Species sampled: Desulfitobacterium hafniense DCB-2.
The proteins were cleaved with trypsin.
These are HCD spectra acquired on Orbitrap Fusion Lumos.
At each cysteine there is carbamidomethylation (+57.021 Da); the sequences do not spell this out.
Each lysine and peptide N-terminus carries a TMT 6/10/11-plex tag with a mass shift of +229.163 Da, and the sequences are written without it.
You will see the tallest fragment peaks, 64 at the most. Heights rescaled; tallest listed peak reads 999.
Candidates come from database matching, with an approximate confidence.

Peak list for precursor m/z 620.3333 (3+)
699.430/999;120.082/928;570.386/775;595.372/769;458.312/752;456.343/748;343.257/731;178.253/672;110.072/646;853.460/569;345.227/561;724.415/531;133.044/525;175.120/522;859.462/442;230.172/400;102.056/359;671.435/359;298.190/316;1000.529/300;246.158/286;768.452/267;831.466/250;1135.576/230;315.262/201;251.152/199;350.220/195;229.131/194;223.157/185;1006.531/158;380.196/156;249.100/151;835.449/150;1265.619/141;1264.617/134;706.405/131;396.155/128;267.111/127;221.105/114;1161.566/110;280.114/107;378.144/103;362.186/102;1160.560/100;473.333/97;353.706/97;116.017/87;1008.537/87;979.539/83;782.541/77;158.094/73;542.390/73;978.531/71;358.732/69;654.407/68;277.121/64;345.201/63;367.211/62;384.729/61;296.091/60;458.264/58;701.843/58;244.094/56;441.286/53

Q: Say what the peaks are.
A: {"b4": 699.430, "Imm-F": 120.082, "b3": 570.386, "y5": 595.372, "y4": 458.312, "b2": 456.343, "b1": 343.257, "Imm-H": 110.072, "y7": 853.460, "y3": 345.227, "y6": 724.415, "Imm-C(cam)": 133.044, "y1": 175.120, "b5": 859.462, "whole tag": 230.172, "Imm-E": 102.056, "a4": 671.435, "y5++": 298.190, "y8": 1000.529, "y2": 246.158, "a5": 831.466, "b7": 1135.576, "a1": 315.262, "internal HL": 251.152, "internal HLV": 350.220, "y2-NH3": 229.131, "internal HL-CO": 223.157, "b6": 1006.531, "internal EHL": 380.196, "internal EH-H2O": 249.100, "y7-H2O": 835.449, "b8 13C": 1265.619, "b8": 1264.617, "y6-H2O": 706.405, "internal EEH": 396.155, "internal EH": 267.111, "y9 13C": 1161.566, "internal EEH-H2O": 378.144, "internal EHL-H2O": 362.186, "y9": 1160.560, "y6-H2O++": 353.706, "a6 13C": 979.539, "y1-NH3": 158.094, "a3": 542.390, "a6": 978.531, "internal FE": 277.121, "internal NE": 244.094, "y4-NH3": 441.286}

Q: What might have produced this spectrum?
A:
1. LLNECFEEHLVAR (near certain)

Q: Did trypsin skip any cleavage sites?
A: No, none.

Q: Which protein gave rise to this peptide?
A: Diguanylate cyclase and metal dependent phosphohydrolase (Dhaf_4565, B8FWR8), residues 562 to 574.

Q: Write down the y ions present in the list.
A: y1, y2, y3, y4, y5, y6, y7, y8 and y9.